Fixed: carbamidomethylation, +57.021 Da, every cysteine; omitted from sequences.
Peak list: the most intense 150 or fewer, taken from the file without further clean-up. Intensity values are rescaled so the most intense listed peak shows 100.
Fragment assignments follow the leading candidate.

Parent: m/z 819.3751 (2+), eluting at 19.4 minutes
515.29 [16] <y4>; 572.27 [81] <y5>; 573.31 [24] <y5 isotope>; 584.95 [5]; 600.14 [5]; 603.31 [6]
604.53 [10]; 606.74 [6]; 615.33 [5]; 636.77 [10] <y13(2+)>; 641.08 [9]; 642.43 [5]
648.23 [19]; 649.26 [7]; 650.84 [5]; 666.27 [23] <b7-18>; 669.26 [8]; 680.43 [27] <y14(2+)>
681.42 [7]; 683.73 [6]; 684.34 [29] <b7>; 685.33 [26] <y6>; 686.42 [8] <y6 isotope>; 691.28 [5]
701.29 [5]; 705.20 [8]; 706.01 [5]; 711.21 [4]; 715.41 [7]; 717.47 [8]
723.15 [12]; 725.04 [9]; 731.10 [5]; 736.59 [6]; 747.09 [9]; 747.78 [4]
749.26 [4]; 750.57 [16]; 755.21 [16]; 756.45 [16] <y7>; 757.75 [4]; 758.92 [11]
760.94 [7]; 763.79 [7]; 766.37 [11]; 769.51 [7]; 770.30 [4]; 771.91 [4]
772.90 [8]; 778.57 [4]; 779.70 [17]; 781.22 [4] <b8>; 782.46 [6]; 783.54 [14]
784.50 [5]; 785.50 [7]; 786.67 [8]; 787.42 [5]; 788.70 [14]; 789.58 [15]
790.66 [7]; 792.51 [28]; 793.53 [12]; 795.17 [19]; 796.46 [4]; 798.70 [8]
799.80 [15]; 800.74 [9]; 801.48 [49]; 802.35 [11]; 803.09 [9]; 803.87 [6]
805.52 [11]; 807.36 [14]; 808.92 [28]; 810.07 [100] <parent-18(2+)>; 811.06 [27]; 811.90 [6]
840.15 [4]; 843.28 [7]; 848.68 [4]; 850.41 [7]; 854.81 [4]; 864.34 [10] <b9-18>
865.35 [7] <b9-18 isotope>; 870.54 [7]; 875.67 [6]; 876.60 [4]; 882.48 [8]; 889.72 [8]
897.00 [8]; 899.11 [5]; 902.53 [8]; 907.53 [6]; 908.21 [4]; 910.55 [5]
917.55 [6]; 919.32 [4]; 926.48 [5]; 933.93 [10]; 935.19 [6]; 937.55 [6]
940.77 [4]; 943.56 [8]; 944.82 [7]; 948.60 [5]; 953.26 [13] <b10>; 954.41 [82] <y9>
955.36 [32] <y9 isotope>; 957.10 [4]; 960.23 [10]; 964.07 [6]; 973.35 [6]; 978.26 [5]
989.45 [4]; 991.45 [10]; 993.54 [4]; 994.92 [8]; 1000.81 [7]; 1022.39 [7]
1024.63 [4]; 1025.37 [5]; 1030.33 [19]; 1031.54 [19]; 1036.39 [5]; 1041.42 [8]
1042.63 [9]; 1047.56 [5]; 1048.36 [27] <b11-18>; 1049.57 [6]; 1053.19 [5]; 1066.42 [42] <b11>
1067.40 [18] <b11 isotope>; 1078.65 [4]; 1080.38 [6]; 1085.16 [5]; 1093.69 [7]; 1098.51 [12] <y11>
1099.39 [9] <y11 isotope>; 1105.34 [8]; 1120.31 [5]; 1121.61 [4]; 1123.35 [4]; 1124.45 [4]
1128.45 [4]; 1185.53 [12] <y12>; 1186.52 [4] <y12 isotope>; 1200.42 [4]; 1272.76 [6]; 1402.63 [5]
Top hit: DYSSSGSPTALGPQDR
Certainty: high
PTMs: none | Chemical formula: C67H104N20O28 | Calculated mass: 1636.7329 Da | Error: +1.7 ppm | Matched intensity: 38% | Cleavages seen: 10 of 15 | From protein: Tankyrase 1 binding protein 1 (TNKS1BP1, F6UTX7) | Protein's organism: Equus caballus | Observed mass: 1636.736 Da | Order not fixed by the main ion series: D1-Y2, G6-S7, P13-R16

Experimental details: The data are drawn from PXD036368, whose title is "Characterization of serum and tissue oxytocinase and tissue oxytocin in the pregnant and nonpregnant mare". The sample comes from Equus caballus. The proteins were cleaved with trypsin. Data acquired on Orbitrap Fusion. MS2 resolution: low (0.5 m/z tolerance).